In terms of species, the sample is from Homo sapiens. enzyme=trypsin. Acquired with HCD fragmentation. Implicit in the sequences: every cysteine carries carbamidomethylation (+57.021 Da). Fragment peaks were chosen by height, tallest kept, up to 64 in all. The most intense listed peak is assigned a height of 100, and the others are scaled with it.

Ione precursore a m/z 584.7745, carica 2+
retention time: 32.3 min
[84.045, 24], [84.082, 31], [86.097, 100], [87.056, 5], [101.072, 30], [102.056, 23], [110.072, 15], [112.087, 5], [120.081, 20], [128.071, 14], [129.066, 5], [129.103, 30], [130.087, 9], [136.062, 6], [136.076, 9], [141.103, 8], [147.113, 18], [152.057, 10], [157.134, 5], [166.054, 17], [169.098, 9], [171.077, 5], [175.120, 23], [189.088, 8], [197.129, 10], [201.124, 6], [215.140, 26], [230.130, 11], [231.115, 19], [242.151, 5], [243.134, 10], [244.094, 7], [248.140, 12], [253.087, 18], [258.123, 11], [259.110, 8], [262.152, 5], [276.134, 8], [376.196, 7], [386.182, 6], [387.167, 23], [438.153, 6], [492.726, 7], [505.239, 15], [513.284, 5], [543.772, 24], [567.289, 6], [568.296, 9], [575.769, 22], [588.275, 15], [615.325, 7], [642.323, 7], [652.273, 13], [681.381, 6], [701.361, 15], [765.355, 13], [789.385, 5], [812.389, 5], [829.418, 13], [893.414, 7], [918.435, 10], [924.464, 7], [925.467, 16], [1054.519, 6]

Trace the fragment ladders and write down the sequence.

The neutral mass calculated from the precursor m/z 584.7745 and charge 2+ is 1167.534 Da.

y fragments, read from the C-terminus, starting with one water and one proton (19.018):
y1 175.120: +156.102 = R
y2 262.152: +87.032 = S
y3 376.196: +114.044 = N
y4 505.239: +129.043 = E
y5 652.273: +147.034 = M(+15.99)
y6 765.355: +113.082 = L/I
y7 893.414: +128.059 = Q
Mass difference, last y ion to MH+: 275.13 = possibly F + Q, or K + M(+15.99)

So far the sequence reads <gap 275.13>QLM[+15.9949]ENSR, with masses in place of the unread parts. Read L as L or I.

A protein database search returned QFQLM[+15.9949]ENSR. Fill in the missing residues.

275.13: QF, 275.127 by calculation
Peptide mass: 1167.534 Da (calculated).

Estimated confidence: 0.99
Peak annotations: 84.045 (E-H2O immonium) | 86.097 (L/I immonium) | 87.056 (N immonium) | 101.072 (a(1)) | 102.056 (E immonium) | 112.087 (R-NH3 immonium) | 120.081 (F immonium) | 175.120 (y(1)) | 248.140 (a(2)) | 258.123 (b(2)-H2O) | 259.110 (b(2)-NH3) | 262.152 (y(2)) | 276.134 (b(2)) | 376.196 (y(3)) | 386.182 (b(3)-H2O) | 387.167 (b(3)-NH3) | 505.239 (y(4)) | 575.769 (precursor-H2O(2+)) | 588.275 (y(5)-CH4SO) | 652.273 (y(5)) | 701.361 (y(6)-CH4SO) | 765.355 (y(6)) | 829.418 (y(7)-CH4SO) | 893.414 (y(7))